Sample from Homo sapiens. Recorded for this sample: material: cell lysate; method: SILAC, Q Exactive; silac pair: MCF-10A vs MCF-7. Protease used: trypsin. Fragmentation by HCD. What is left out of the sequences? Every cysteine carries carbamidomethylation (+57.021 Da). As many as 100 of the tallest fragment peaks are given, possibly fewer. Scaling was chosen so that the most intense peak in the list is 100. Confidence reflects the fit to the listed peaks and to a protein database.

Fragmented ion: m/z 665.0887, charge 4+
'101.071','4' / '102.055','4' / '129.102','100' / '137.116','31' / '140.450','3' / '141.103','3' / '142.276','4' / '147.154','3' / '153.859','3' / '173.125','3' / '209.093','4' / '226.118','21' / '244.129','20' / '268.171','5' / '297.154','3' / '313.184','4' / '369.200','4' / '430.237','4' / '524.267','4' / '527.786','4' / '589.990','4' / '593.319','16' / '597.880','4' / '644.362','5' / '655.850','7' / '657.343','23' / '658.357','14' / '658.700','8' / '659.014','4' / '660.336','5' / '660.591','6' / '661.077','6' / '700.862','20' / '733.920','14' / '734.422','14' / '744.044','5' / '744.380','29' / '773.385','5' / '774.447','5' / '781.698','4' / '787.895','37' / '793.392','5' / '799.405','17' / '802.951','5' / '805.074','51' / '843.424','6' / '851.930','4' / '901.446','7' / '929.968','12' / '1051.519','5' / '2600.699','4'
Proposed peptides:
1. KDPSKNQGGGLSSSGAGEGQGPKKQTR picked at isotope +1, probability 40%
2. KDPSKN[+0.9840]QGGGLSSSGAGEGQGPKKQTR, probability 25%
3. KDPSKNQ[+0.9840]GGGLSSSGAGEGQGPKKQTR, probability 20%
From protein: Bifunctional glutamate/proline--tRNA ligase (EPRS1, P07814)
Measured neutral mass: 2656.326 Da (M+1 peak)
Peak annotations, assuming the first:
805.074: y25 3+
787.895: y16 2+
744.380: y15 2+
657.343: y13 2+
226.118: b2-H2O
700.862: y14 2+
244.129: b2
593.319: y11 2+
929.968: y20 2+
660.591: p-H2O 4+ M+1
843.424: y26 3+
660.336: p-H2O 4+
101.071: immonium Q
102.055: immonium E
313.184: a3